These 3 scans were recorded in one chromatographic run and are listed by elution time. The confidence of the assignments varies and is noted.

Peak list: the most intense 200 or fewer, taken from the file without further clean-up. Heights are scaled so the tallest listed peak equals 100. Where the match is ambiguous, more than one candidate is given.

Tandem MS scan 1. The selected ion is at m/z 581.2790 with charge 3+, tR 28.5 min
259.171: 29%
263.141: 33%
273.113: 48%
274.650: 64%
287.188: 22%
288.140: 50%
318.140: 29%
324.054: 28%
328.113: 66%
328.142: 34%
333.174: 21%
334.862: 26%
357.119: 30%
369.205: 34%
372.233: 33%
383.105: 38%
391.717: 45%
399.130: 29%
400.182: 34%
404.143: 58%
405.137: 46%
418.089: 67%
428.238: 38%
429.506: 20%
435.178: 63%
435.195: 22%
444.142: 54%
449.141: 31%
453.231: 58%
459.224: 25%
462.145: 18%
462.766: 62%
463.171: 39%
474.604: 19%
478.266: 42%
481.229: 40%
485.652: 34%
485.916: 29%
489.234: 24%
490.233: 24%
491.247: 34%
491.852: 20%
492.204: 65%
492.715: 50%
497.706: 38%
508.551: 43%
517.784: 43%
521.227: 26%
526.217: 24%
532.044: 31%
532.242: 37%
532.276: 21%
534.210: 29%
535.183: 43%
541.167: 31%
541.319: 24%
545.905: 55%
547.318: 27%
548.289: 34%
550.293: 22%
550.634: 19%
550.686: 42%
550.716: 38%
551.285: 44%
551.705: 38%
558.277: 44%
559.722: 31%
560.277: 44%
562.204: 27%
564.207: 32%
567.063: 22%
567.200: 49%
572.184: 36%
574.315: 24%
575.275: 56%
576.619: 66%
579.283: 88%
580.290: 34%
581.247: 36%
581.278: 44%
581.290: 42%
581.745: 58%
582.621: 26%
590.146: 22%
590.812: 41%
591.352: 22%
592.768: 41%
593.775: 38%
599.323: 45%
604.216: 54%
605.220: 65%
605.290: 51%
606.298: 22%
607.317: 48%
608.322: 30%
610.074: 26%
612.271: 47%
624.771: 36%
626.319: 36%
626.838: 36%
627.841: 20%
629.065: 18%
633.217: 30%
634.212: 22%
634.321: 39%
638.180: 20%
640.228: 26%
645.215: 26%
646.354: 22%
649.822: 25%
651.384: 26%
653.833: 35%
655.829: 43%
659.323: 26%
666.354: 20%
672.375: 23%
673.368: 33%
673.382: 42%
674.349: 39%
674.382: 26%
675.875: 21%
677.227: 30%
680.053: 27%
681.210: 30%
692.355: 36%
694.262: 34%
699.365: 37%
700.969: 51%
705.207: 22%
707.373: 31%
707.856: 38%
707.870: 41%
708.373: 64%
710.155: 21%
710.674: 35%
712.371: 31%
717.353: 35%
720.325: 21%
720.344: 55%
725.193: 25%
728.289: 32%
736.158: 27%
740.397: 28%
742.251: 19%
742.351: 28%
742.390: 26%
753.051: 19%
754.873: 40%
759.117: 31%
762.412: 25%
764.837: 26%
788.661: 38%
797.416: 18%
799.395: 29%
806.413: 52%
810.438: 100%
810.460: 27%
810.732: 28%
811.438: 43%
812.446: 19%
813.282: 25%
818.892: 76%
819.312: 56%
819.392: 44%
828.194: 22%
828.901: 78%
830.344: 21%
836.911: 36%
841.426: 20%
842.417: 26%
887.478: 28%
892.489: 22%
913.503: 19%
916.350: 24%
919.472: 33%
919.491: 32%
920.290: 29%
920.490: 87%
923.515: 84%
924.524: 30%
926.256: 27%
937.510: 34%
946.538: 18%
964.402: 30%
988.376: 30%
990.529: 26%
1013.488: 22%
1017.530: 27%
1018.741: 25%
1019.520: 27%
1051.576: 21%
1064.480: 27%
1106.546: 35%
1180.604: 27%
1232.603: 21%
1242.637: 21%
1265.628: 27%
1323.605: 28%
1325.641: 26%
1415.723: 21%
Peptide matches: {"S[Dehydrated]EEYAEQLHVQLADK": "15%", "SE[Dehydrated]EYAEQLHVQLADK": "5%", "SEE[Dehydrated]YAEQLHVQLADK": "5%"}
Too few site-determining ions to place the modification firmly.
Ion assignments for the first candidate: 333.174 is y3 +ADK; 574.315 is y5 +QL; 673.382 is y6 +V; 810.438 is y7 +H; 923.515 is y8 +L; 1051.576 is y9 +Q; 1180.604 is y10 +E; 590.812 is y10 2+; 707.870 is y12 2+ +YA; 836.911 is y14 2+ +EE; 558.277 is y14 3+; 328.113 is b3 +S[Dehydrated]EE; 562.204 is b5 +YA; 819.312 is b7 +EQ; 517.784 is y9-NH3 2+; 699.365 is y12-NH3 2+; 526.217 is b9-H2O 2+; 575.275 is prec-H2O 3+; 581.278 is prec 3+; 674.382 is y6 isotope; 708.373 is y12 2+ isotope; 811.438 is y7 isotope; 812.446 is y7 2nd isotope; 924.524 is y8 isotope

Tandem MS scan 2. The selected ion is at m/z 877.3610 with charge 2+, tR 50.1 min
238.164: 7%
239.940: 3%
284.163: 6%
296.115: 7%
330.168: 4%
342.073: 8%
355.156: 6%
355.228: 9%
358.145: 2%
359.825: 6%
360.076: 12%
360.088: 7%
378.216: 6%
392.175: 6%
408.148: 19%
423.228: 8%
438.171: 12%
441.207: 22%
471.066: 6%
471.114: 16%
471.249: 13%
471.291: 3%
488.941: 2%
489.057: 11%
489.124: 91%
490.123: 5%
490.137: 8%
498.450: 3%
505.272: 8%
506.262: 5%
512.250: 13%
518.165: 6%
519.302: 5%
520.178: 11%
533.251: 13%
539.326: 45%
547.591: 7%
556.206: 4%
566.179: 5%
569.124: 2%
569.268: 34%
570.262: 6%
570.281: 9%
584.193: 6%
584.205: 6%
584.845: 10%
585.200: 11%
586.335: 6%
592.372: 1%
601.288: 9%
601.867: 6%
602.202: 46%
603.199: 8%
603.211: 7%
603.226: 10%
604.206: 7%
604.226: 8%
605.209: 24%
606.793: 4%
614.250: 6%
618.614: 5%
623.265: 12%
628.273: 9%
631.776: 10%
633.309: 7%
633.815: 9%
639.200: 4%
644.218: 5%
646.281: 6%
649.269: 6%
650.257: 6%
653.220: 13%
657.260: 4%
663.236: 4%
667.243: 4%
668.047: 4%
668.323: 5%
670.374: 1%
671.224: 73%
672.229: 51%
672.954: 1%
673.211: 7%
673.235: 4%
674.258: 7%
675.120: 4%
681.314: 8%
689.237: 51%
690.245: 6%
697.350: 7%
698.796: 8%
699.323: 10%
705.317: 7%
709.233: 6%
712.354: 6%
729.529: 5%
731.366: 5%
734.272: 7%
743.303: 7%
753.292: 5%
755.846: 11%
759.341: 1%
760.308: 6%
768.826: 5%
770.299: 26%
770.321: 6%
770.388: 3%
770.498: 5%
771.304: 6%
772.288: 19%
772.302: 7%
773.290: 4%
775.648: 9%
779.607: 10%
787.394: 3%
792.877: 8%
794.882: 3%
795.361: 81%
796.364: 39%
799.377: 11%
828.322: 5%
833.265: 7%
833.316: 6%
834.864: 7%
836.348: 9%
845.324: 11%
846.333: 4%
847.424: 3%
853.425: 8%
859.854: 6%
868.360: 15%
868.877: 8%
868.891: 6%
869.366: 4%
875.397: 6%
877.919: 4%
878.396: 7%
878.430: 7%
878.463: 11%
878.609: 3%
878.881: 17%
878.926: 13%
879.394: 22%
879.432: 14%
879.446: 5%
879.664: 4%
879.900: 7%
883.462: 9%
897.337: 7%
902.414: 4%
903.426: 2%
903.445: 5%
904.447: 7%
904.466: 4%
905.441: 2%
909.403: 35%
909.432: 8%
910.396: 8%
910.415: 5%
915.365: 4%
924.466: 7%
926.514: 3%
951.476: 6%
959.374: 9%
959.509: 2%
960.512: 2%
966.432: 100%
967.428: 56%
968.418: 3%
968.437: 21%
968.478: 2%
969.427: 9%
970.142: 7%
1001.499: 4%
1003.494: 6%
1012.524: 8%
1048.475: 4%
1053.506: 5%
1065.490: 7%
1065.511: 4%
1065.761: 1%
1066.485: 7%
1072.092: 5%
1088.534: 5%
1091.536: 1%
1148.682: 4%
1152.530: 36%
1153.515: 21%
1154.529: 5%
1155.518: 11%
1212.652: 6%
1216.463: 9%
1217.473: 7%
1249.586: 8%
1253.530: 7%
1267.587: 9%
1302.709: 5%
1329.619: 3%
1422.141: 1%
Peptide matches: {"C[Pyro-carbamidomethyl]SEELSVGNPEGAFM[Oxidation]K": "70%"}
Ion assignments: 441.207 is y3 +FM[Oxidation]K; 512.250 is y4 +A; 569.268 is y5 +G; 795.361 is y7 +PE; 909.403 is y8 +N; 966.432 is y9 +G; 1065.490 is y10 +V; 533.251 is y10 2+; 1152.530 is y11 +S; 633.309 is y12 2+ +L; 360.088 is b3 +C[Pyro-carbamidomethyl]SE; 489.124 is b4 +E; 602.202 is b5 +L; 689.237 is b6 +S; 845.324 is b8 +VG; 959.374 is b9 +N; 505.272 is y5-CH4SO; 731.366 is y7-CH4SO; 1001.499 is y10-CH4SO; 1048.475 is y10-NH3; 1088.534 is y11-CH4SO; 342.073 is b3-H2O; 471.114 is b4-H2O; 584.193 is b5-H2O; 671.224 is b6-H2O; 770.299 is b7-H2O; 868.360 is prec-H2O 2+; 355.156 is int PEGA; 490.123 is b4 isotope; 603.211 is b5 isotope; 633.815 is y12 2+ isotope; 672.229 is b6-H2O isotope; 673.235 is b6-H2O 2nd isotope; 690.245 is b6 isotope; 796.364 is y7 isotope; 846.333 is b8 isotope; 967.428 is y9 isotope; 968.437 is y9 2nd isotope; 1066.485 is y10 isotope

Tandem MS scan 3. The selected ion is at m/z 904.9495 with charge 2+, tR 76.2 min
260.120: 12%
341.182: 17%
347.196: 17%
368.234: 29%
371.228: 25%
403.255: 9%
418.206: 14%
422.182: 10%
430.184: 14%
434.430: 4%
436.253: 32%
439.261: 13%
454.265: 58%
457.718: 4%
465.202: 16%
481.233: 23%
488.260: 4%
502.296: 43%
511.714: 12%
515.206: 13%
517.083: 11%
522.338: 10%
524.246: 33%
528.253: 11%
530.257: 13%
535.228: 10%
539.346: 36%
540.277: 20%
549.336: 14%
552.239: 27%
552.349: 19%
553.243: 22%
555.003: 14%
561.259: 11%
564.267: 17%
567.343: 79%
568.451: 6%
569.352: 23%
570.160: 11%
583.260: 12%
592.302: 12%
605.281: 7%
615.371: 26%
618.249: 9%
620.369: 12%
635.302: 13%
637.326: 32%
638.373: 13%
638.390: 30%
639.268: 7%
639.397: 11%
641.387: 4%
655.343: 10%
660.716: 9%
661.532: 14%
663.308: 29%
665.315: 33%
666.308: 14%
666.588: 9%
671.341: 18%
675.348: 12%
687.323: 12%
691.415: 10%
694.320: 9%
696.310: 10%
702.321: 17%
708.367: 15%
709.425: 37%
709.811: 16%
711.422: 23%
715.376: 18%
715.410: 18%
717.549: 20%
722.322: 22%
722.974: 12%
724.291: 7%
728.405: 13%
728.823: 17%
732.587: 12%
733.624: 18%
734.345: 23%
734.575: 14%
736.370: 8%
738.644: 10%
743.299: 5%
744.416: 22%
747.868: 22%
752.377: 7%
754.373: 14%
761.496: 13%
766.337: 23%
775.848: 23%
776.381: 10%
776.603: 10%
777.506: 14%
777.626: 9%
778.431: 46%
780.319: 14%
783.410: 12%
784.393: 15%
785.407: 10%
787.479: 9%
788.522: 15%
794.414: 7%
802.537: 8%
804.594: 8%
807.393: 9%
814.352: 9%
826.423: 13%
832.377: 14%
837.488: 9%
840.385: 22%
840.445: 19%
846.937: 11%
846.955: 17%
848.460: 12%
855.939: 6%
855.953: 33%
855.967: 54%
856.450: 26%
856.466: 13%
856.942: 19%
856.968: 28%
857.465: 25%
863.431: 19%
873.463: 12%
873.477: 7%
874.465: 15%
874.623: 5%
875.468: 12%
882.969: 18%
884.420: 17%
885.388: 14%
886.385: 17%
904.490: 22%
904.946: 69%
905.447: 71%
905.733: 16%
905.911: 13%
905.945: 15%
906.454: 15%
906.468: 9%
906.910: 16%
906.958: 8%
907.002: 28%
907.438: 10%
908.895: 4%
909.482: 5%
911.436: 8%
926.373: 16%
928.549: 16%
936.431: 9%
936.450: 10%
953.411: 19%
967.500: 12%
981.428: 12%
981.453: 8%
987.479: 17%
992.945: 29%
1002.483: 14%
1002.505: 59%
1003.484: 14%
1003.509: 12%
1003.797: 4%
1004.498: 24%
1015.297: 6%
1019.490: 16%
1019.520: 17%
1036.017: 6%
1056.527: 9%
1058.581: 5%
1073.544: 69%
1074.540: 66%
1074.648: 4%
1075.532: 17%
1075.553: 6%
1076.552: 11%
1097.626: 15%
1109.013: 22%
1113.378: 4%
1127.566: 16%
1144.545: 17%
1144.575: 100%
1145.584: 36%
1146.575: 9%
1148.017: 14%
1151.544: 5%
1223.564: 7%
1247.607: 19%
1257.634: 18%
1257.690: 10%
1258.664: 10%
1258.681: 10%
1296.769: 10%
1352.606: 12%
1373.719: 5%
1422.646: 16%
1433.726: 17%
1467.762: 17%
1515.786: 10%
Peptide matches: {"SAIS[Phospho]LLAAEEEINQLK": "65%", "S[Phospho]AISLLAAEEEINQLK": "30%"}
Too few site-determining ions to place the modification firmly.
Ion assignments for the first candidate: 502.296 is y4; 615.371 is y5 +I; 744.416 is y6 +E; 873.463 is y7 +E; 1002.505 is y8 +E; 1073.544 is y9 +A; 1144.575 is y10 +A; 1257.634 is y11 +L; 552.239 is b5; 665.315 is b6 +L; 736.370 is b7 +A; 807.393 is b8 +A; 936.431 is b9 +E; 371.228 is y3-NH3; 1056.527 is y9-NH3; 1127.566 is y10-NH3; 564.267 is y10-NH3 2+; 341.182 is b4-H3PO4; 454.265 is b5-H3PO4; 567.343 is b6-H3PO4; 638.390 is b7-H3PO4; 709.425 is b8-H3PO4; 967.500 is b10-H3PO4; 524.246 is a5; 637.326 is a6; 708.367 is a7; 855.967 is prec-H3PO4 2+; 904.946 is prec 2+; 639.397 is b7-H3PO4 isotope; 856.466 is prec-H3PO4 2+ isotope; 905.447 is prec 2+ isotope; 905.945 is prec 2+ 2nd isotope; 906.454 is prec 2+ 3rd isotope; 1003.509 is y8 isotope; 1074.540 is y9 isotope; 1145.584 is y10 isotope

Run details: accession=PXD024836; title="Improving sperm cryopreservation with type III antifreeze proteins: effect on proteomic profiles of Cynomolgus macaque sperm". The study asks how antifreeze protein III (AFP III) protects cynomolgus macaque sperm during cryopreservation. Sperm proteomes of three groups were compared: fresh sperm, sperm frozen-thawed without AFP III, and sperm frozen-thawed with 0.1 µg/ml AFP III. The digesting enzyme was trypsin. Instrument: timsTOF Pro.